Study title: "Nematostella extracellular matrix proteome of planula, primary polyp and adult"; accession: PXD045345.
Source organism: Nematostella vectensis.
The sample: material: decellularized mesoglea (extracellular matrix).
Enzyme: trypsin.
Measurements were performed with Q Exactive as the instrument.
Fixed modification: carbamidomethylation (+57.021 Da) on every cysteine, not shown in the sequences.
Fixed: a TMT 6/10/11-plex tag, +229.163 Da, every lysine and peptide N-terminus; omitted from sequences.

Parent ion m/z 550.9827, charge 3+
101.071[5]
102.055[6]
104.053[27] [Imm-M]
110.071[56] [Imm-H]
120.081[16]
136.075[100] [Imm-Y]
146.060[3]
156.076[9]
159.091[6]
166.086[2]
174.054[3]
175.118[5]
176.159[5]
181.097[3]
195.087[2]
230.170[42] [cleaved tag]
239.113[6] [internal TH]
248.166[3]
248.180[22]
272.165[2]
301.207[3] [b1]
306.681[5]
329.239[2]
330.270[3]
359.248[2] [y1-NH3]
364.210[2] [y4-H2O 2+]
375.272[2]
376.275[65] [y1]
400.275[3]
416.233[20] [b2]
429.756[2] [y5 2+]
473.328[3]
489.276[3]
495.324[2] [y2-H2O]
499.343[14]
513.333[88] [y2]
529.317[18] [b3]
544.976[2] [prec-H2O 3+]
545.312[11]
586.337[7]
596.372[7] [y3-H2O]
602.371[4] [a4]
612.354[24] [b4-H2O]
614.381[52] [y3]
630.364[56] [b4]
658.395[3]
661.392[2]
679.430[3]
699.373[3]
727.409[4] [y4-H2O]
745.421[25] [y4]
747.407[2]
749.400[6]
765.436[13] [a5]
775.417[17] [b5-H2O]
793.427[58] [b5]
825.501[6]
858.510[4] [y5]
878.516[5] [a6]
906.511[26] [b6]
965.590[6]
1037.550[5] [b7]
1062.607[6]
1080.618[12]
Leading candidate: ADLTYLMTHK
Match confidence: 0.99
Not ruled out: n/a
PTMs: only the fixed ones; Elemental formula: C69[13C]8H125N15[15N]2O20S; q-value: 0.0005; Precursor neutral mass: 1649.926 Da